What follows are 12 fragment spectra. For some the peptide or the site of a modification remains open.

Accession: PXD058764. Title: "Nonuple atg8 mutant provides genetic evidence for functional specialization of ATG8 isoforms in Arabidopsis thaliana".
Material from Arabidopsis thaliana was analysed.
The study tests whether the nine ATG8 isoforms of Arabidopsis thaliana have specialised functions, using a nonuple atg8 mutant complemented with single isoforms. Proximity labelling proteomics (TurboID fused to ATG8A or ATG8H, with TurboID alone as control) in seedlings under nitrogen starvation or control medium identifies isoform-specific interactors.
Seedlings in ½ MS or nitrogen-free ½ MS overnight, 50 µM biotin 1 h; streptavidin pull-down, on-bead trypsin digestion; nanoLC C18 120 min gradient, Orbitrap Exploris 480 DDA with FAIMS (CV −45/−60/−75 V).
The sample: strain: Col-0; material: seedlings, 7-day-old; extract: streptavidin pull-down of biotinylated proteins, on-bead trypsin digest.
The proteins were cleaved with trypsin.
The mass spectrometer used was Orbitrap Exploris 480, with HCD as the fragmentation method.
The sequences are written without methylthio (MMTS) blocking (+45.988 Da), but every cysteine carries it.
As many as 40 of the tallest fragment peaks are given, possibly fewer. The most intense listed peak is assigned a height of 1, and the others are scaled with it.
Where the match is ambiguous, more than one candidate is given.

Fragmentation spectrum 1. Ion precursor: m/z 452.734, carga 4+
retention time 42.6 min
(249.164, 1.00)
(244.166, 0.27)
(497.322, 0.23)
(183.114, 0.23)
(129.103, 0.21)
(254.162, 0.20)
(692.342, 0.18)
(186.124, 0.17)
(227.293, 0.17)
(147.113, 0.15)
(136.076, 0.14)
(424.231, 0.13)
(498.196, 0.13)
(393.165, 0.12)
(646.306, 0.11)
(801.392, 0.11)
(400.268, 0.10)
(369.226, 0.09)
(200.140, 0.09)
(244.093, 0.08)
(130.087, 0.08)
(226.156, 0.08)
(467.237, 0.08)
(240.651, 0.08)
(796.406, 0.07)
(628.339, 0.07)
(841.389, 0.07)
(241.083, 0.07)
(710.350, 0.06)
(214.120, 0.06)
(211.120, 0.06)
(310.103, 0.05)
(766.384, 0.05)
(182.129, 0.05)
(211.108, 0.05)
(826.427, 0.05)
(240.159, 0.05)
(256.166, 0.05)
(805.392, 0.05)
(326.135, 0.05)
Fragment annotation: y1 (147.113) | y2 (244.166) | y3 (400.268) | y4 (497.322) | y4^2 (249.164) | y1-H2O (129.103) | y1-NH3 (130.087) | y2-H2O (226.156) | y4-NH3^2 (240.651) | b2-NH3 (211.108) | b3-NH3 (326.135) | b7-H2O (796.406) | b8-H2O^2 (467.237) | a2 (200.140) | int(DQ) (244.093) | int(PR) (254.162)
Rank 1: QVDQMVIHSASDPRPK (high)

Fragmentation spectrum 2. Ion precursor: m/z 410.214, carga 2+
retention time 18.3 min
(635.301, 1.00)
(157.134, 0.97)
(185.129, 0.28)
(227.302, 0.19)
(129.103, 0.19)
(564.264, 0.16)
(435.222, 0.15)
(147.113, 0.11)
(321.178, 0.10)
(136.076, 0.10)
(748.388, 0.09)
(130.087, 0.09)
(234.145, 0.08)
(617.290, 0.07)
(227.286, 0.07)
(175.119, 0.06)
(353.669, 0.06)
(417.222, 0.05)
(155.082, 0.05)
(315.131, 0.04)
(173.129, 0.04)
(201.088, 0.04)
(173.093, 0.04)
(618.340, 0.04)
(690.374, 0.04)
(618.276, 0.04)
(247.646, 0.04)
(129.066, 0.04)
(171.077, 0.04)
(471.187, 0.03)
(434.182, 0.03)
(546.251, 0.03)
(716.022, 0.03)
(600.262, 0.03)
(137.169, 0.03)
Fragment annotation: y1 (147.113) | y2 (234.145) | y3 (321.178) | y4 (435.222) | y5 (564.264) | y6 (635.301) | y7 (748.388) | b2 (185.129) | y1-H2O (129.103) | y1-NH3 (130.087) | y5-H2O (546.251) | y6-H2O (617.290) | y6-NH3 (618.276) | a2 (157.134) | int(AE-CO) (173.093) | int(AE) (201.088) | int(AEN) (315.131)
Rank 1: ALAENSSK (very high)

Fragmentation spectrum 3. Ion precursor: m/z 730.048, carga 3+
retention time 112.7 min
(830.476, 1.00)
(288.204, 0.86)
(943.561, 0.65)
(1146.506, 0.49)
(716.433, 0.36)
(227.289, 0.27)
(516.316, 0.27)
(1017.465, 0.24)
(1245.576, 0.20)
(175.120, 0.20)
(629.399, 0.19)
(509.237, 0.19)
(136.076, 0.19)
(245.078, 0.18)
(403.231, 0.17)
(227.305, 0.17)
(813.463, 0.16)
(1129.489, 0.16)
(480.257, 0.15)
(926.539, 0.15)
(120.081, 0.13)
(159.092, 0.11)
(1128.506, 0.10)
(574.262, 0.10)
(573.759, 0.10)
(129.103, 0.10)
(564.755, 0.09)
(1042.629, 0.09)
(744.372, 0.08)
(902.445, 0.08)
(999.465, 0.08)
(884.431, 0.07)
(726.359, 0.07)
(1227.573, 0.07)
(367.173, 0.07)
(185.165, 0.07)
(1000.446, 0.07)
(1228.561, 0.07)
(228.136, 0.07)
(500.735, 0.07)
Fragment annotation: y1 (175.120) | y2 (288.204) | y3 (403.231) | y4 (516.316) | y5 (629.399) | y6 (716.433) | y7 (830.476) | y8 (943.561) | y9 (1042.629) | b3 (367.173) | b4 (480.257) | b6 (744.372) | b8 (902.445) | b9 (1017.465) | b9^2 (509.237) | b10 (1146.506) | b10^2 (573.759) | b11 (1245.576) | y8-NH3 (926.539) | b6-H2O (726.359) | b8-H2O (884.431) | b9-H2O (999.465) | b9-NH3 (1000.446) | b10-H2O (1128.506) | b10-NH3 (1129.489) | b10-H2O^2 (564.755) | b11-H2O (1227.573) | b11-NH3 (1228.561) | int(IN) (228.136) | int(DE) (245.078) | imm(Y) (136.076) | b10^2 iso1 (574.262)
Rank 1: QTHLYTSADEVINSLLDIR (very high)

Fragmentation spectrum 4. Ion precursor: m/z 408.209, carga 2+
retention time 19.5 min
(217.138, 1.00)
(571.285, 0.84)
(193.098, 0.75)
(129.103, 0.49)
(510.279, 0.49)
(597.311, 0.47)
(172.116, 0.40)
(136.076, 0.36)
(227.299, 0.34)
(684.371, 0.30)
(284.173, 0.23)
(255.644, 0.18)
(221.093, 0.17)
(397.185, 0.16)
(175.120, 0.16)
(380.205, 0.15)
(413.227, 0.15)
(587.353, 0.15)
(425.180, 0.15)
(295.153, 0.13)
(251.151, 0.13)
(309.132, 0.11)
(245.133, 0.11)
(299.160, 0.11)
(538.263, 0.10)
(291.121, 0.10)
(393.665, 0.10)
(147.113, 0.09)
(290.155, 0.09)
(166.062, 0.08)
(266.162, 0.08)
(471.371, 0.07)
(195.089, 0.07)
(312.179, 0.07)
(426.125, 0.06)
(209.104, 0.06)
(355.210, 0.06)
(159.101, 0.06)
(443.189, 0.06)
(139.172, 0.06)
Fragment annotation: y1 (147.113) | y2 (284.173) | y3 (355.210) | y5 (571.285) | y6 (684.371) | b2 (245.133) | y1-H2O (129.103) | y2-H2O (266.162) | a2 (217.138) | int(SEAH) (425.180)
Rank 1: MISEAHK (very high)

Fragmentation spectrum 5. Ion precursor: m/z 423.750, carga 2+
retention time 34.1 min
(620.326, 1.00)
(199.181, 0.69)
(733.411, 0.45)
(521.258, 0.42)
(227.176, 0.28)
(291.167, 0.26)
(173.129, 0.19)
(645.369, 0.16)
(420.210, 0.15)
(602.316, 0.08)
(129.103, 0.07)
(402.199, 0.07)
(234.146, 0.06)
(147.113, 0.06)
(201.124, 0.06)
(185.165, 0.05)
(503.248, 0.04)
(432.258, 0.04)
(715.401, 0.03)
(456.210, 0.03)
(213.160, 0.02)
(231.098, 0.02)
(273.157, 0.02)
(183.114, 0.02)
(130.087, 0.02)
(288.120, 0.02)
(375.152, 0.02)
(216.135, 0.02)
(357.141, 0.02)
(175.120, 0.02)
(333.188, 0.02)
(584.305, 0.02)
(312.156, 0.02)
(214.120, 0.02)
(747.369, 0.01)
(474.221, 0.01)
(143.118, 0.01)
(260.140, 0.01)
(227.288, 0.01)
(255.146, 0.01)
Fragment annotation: y1 (147.113) | y2 (234.146) | y3 (291.167) | y4 (420.210) | y5 (521.258) | y6 (620.326) | y7 (733.411) | b2 (227.176) | y1-H2O (129.103) | y1-NH3 (130.087) | y2-H2O (216.135) | y3-H2O (273.157) | y4-H2O (402.199) | y5-H2O (503.248) | y6-H2O (602.316) | y7-H2O (715.401) | a2 (199.181) | int(VT-CO) (173.129) | int(VT-H2O) (183.114) | int(LV-CO) (185.165) | int(VT) (201.124) | int(LV) (213.160) | int(TE) (231.098) | int(TEG) (288.120) | int(TEGS) (375.152)
Rank 1: ILVTEGSK (very high)

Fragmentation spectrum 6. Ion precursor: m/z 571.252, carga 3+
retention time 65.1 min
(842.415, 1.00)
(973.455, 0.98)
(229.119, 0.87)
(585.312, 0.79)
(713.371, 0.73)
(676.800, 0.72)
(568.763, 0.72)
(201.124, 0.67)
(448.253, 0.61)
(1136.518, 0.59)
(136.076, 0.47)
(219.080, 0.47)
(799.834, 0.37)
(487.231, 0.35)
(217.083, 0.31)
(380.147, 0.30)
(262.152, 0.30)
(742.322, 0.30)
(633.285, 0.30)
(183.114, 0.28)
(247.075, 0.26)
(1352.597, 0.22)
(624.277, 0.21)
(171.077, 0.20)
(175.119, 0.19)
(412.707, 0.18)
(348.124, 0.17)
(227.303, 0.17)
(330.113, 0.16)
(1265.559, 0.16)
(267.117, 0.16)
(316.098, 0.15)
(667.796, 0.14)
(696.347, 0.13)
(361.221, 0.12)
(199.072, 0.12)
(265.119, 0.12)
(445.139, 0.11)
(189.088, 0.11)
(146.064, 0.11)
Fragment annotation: y1 (175.119) | y2 (262.152) | y3 (361.221) | y4 (448.253) | y5 (585.312) | y6 (713.371) | y7 (842.415) | y8 (973.455) | y8^2 (487.231) | y9 (1136.518) | y9^2 (568.763) | y10 (1265.559) | y10^2 (633.285) | y11 (1352.597) | y11^2 (676.800) | y12^2 (742.322) | y13^2 (799.834) | b2 (229.119) | y6-NH3 (696.347) | y7-H2O^2 (412.707) | y10-H2O^2 (624.277) | y11-H2O^2 (667.796) | a2 (201.124) | int(SE-CO) (189.088) | int(SE-H2O) (199.072) | int(SE) (217.083) | int(MS) (219.080) | int(DM) (247.075) | int(MSE-H2O) (330.113) | int(MSE) (348.124) | int(SEY) (380.147) | imm(Y) (136.076)
Rank 1: IDMSEYMEQHSVSR (very high)

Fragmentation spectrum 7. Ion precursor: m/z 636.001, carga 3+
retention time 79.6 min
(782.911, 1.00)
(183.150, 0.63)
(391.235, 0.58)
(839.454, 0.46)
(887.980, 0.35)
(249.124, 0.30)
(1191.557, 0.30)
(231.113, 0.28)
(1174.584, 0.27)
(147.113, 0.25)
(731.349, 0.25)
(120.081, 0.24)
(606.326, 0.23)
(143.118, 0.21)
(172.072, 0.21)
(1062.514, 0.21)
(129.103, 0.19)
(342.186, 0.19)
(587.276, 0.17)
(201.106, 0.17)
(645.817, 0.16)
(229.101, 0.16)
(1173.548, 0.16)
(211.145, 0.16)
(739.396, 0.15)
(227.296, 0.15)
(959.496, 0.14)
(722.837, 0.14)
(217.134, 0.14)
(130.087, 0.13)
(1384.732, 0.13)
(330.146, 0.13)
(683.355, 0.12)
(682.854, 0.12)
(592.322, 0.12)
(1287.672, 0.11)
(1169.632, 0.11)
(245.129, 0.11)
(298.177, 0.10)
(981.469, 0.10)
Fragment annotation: y1 (147.113) | y3 (391.235) | y5 (606.326) | y8 (981.469) | y11^2 (682.854) | y12^2 (739.396) | y13^2 (782.911) | y14^2 (839.454) | y15^2 (887.980) | y15^3 (592.322) | b2 (229.101) | b3 (342.186) | y1-H2O (129.103) | y1-NH3 (130.087) | a2 (201.106) | int(PI-CO) (183.150) | int(PI) (211.145) | int(PF-CO) (217.134) | int(PF) (245.129) | int(PIS) (298.177) | imm(F) (120.081) | y11^2 iso1 (683.355)
Rank 1: MPISLLNRPYDSQPFK (very high)

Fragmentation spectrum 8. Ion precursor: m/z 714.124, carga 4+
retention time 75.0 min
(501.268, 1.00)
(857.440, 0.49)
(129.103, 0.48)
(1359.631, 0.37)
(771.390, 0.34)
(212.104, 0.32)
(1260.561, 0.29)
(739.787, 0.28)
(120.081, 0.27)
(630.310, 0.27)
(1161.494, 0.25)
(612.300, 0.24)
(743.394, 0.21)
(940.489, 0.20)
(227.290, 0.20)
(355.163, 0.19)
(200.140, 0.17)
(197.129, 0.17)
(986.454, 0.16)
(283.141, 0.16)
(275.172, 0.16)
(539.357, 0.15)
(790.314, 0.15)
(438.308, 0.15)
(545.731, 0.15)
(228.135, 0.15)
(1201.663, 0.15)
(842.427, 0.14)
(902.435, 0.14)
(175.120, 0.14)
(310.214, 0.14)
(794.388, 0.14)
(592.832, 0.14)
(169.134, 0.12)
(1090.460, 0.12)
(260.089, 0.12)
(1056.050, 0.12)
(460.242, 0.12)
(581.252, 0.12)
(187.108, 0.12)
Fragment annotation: y2 (275.172) | y4 (501.268) | y5 (630.310) | y6 (743.394) | y7 (857.440) | b3 (260.089) | b10 (1090.460) | b10^2 (545.731) | b11 (1161.494) | b11^2 (581.252) | b12 (1260.561) | b13 (1359.631) | b16^2 (842.427) | b20^2 (1056.050) | y1-H2O (129.103) | y5-H2O (612.300) | b4-H2O (355.163) | b18-H2O^2 (940.489) | int(PV-CO) (169.134) | int(PV) (197.129) | int(NI-CO) (200.140) | int(NI) (228.135) | int(PVL) (310.214) | int(KPVL) (438.308)
Rank 1: SGDLDKTDEEAVVKPVLTVNIEPEQK (high)

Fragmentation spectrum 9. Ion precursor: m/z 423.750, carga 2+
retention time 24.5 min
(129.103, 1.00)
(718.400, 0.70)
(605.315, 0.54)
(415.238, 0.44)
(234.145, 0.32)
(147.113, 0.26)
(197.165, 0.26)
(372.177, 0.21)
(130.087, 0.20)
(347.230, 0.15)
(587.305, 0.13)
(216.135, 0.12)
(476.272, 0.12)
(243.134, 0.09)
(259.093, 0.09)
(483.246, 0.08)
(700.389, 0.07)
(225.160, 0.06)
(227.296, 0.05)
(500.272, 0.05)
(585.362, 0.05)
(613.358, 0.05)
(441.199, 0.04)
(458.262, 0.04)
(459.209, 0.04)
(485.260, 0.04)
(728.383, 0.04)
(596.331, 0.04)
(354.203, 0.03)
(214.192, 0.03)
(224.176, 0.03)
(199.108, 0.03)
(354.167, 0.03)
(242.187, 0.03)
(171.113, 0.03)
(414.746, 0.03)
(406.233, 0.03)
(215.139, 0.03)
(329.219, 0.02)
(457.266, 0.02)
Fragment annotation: y1 (147.113) | y2 (234.145) | y3 (347.230) | y4 (476.272) | y5 (605.315) | y6 (718.400) | b2 (242.187) | b4 (500.272) | b5 (613.358) | b6 (700.389) | y1-H2O (129.103) | y1-NH3 (130.087) | y2-H2O (216.135) | y3-H2O (329.219) | y4-H2O (458.262) | y5-H2O (587.305) | b2-H2O (224.176) | b2-NH3 (225.160) | b3-NH3 (354.203) | b4-NH3 (483.246) | b5-NH3 (596.331) | a2 (214.192) | a5 (585.362) | precursor-H2O^2 (414.746) | precursor-NH3^2 (415.238) | int(IE-CO) (215.139) | int(IE) (243.134) | int(EE) (259.093) | int(IEE-H2O) (354.167) | int(IEE) (372.177) | int(EELS) (459.209) | int(IEEL) (485.260)
Rank 1: KIEELSK (low) / KLEELSK (low)
I/L variants: identical fragment masses.

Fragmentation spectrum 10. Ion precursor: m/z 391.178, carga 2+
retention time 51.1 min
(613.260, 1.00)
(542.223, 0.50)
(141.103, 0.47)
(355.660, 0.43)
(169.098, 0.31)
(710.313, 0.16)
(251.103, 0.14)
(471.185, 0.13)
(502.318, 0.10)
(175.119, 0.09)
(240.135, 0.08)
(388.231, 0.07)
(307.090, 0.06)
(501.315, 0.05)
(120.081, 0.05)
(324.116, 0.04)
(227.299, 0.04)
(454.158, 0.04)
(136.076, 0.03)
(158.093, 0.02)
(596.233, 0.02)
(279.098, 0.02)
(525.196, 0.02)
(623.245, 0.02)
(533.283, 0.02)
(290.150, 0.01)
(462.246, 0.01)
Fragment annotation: y1 (175.119) | y2 (324.116) | y3 (471.185) | y4 (542.223) | y5 (613.260) | y6 (710.313) | y6^2 (355.660) | b2 (169.098) | b3 (240.135) | y1-NH3 (158.093) | y2-NH3 (307.090) | y3-NH3 (454.158) | y4-NH3 (525.196) | y5-NH3 (596.233) | a2 (141.103) | int(AAF) (290.150) | imm(F) (120.081)
Rank 1: APAAFCR (very high)

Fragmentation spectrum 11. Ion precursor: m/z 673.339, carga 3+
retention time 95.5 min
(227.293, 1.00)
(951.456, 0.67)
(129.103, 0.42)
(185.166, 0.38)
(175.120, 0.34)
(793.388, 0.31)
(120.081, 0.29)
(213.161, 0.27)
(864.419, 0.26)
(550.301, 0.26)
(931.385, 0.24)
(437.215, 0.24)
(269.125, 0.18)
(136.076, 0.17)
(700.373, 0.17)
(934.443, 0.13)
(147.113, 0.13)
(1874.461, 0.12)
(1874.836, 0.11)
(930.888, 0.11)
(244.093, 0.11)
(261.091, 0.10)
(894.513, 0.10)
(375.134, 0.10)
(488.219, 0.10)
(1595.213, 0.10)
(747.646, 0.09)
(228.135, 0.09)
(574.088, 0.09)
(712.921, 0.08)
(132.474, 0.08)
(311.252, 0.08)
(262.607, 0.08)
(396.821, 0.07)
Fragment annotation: y1 (175.120) | y3 (437.215) | y4 (550.301) | y6 (793.388) | y7 (864.419) | y8 (951.456) | b2 (213.161) | b6 (700.373) | a2 (185.166) | int(LN) (228.135) | int(NE) (244.093) | int(ME) (261.091) | int(PGN) (269.125) | int(NME) (375.134) | int(LNME) (488.219) | imm(F) (120.081)
Rank 1: IVLNMEPGNVSANEIFDR (high)

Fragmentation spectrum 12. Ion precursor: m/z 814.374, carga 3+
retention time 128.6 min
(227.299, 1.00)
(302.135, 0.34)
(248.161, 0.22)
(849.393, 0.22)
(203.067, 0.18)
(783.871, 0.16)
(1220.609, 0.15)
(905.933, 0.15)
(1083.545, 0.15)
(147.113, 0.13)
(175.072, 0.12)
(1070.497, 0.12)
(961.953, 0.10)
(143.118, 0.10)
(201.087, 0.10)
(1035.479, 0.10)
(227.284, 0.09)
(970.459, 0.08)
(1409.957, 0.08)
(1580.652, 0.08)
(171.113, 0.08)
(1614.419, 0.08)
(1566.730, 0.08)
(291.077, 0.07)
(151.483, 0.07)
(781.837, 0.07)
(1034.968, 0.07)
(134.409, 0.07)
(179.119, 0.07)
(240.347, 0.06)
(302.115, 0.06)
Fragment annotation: y1 (147.113) | y2 (248.161) | y9 (1083.545) | y10 (1220.609) | y13 (1566.730) | y13^2 (783.871) | y14^2 (849.393) | y15^2 (905.933) | y16^2 (970.459) | y17^2 (1034.968) | y18^2 (1070.497) | b2 (203.067) | b3 (302.135) | a2 (175.072) | int(VA-CO) (143.118) | int(VA) (171.113) | int(AE) (201.087) | y17^2 iso1 (1035.479)
Rank 1: SDVAEELMSQMHDLSFMLETK (very high)